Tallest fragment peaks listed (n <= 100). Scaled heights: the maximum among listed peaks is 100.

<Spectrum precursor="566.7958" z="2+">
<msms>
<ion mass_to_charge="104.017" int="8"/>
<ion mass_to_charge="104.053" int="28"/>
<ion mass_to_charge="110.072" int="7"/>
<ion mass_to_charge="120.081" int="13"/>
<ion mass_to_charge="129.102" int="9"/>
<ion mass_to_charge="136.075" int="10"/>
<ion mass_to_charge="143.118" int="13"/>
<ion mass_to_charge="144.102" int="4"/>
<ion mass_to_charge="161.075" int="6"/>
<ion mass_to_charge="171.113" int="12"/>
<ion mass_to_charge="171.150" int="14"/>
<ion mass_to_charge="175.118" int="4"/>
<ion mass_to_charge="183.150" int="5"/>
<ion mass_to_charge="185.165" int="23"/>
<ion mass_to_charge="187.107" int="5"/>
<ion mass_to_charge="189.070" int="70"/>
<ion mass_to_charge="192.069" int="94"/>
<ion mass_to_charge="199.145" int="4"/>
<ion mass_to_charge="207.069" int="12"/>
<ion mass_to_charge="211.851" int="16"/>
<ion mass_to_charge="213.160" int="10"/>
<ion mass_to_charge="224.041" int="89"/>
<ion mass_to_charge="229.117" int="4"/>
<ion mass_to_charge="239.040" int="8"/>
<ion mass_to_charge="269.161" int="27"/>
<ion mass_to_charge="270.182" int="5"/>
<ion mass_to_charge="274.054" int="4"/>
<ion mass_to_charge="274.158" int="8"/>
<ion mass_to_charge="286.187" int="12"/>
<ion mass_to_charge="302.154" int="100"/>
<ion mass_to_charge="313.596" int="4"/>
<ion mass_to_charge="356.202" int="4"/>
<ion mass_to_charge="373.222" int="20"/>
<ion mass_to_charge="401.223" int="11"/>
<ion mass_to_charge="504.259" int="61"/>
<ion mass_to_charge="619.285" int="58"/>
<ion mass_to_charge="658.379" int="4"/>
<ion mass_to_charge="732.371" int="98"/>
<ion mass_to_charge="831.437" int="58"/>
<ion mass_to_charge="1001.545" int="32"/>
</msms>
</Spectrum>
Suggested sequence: MGLVLDMSPR(me)
Confidence in the match: moderate
Other candidates: none in contention
Observed mass: 1131.577 Da
Annotation: 104.053 is Imm-M, 143.118 is internal GL-CO, 161.075 is a2, 171.113 is internal GL, 185.165 is internal LV-CO, 189.070 is b2, 213.160 is internal LV, 229.117 is internal LD, 269.161 is y2-NH3, 270.182 is internal GLV, 274.158 is a3, 286.187 is y2, 302.154 is b3, 373.222 is y3, 401.223 is b4, 504.259 is y4, 619.285 is y5, 732.371 is y6, 831.437 is y7, 1001.545 is y9

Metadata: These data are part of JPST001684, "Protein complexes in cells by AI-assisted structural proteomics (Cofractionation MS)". The sample under study is from Bacillus subtilis subsp. subtilis str. 168. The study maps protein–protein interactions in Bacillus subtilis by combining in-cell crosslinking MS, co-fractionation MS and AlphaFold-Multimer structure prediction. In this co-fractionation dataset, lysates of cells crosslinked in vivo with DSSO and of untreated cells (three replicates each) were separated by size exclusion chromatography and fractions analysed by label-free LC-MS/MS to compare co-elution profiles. Experimental condition: strain: 168. For digestion, trypsin was used. Instrument: Q Exactive.